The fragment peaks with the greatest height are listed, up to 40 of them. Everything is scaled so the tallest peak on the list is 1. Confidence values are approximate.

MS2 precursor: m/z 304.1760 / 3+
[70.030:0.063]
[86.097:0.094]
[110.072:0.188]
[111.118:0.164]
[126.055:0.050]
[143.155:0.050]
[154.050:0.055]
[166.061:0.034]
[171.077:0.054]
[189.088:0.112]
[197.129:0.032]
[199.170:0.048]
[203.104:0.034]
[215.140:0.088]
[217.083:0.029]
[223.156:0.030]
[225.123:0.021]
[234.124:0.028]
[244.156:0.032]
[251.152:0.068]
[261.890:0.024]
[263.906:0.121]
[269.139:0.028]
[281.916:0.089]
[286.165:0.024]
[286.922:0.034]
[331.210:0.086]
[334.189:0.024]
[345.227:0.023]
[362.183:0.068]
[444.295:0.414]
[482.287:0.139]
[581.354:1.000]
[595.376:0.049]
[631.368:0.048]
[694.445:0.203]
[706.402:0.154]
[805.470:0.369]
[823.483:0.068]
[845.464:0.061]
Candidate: SELHLRGV
Reliability: 98%
Alternative assignments: none close
Mods: none | Molecular formula: C39H67N13O12 | Mass error: +3.2 ppm | Cleavages seen: 5 of 7 | From protein: SHC-transforming protein 2 (SHC2, P98077) | Protein's organism: Homo sapiens | Neutral mass: 909.506 Da | Residues the ladder does not order: R6-V8
Assigned peaks:
86.097	immonium L/I
110.072	immonium H
189.088	a2
217.083	b2
223.156	int. LH-CO
251.152	int. LH
331.210	y3
444.295	y4
581.354	y5
694.445	y6
805.470	y7-H2O
823.483	y7

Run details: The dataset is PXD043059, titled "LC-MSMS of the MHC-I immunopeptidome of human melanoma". The sample comes from Homo sapiens. Conditions of this sample: extract: MHC class I immunoprecipitated peptides. No protease was added before measurement. The experiment used orbitrap as its mass spectrometer.